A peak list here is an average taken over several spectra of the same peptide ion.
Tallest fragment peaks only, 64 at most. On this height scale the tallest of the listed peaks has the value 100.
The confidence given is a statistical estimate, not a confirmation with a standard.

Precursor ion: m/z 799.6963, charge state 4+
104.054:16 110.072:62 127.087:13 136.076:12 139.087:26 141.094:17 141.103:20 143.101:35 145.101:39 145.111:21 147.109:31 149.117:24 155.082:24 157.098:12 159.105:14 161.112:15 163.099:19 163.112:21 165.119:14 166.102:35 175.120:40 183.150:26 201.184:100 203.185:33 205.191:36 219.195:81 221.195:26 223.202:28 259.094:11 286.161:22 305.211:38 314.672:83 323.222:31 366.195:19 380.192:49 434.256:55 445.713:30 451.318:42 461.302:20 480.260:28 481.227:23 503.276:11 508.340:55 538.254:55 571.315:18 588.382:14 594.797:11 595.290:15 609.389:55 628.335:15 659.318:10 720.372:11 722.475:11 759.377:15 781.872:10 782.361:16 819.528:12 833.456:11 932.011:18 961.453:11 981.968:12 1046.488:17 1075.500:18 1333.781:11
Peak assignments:
  314.672 b3(2+)
  110.072 Imm-H
  609.389 y3
  538.254 b7(2+)
  434.256 b1
  508.340 y2
  380.192 b4(2+)
  451.318 y1
  305.211 cleaved tag
  445.713 b5(2+)
  155.082 internal-GP
  481.227 b6(2+)
  286.161 b2(2+)
  932.011 b11(2+)
  1075.500 b7
  571.315 b2
  104.054 Imm-M
  595.290 b8(2+) M+1
  759.377 b4
  628.335 b3
  127.087 internal-GP-CO
  819.528 y5
  594.797 b8(2+)
  722.475 y4
  961.453 b6
  659.318 b9(2+)
Shortlist:
1. (itraq8)-EHGMMANIEIK(itraq8)PTTGTGPLTGK(itraq8), 99%
Mods: an iTRAQ 8-plex tag on the N-terminus, an iTRAQ 8-plex tag on K11 and an iTRAQ 8-plex tag on K22
Matched intensity: 45%
Bonds covered: 15 of 21

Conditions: Material from Escherichia coli was analysed. Peptides were fragmented with HCD.